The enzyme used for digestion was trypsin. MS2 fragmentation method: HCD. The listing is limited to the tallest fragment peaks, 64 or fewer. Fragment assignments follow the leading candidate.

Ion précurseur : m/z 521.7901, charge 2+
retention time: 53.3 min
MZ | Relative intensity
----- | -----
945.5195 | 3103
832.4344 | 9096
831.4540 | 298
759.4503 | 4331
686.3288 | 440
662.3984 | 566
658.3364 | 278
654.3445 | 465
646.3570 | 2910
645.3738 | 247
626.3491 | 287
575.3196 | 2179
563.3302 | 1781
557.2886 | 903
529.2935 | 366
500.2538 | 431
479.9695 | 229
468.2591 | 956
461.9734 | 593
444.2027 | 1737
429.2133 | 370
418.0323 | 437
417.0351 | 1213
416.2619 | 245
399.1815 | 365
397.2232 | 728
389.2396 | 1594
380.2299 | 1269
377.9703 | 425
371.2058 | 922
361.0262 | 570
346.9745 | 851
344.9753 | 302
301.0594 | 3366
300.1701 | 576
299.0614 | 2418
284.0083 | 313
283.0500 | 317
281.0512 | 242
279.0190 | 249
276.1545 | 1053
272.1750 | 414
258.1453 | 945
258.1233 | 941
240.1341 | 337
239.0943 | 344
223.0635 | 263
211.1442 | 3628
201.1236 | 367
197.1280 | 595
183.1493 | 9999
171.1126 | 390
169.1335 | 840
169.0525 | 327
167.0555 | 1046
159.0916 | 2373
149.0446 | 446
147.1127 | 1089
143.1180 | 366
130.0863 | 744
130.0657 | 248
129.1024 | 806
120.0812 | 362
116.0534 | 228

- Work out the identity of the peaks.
  147.1127 → y1
276.1545 → y2
389.2396 → y3
575.3196 → y4
646.3570 → y5
832.4344 → y6
945.5195 → y7
211.1442 → b2
397.2232 → b3
468.2591 → b4
654.3445 → b5
129.1024 → y1-H2O
130.0863 → y1-NH3
258.1453 → y2-H2O
183.1493 → a2
626.3491 → a5
258.1233 → internal WA
272.1750 → internal LW-CO
300.1701 → internal LW
371.2058 → internal LWA
429.2133 → internal WLQ(deam)
444.2027 → internal WAW
500.2538 → internal AWLQ(deam)
557.2886 → internal LWAW
159.0916 → imm. W

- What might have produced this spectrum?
  PLWAWLQ(deam)K
Assignment confidence: 99%

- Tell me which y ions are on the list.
  y1, y2, y3, y4, y5, y6 and y7.

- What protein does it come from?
  Reticulon-4 receptor (RTN4R, Q9BZR6), residues 270 to 277.

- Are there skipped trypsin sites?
  Count: 0.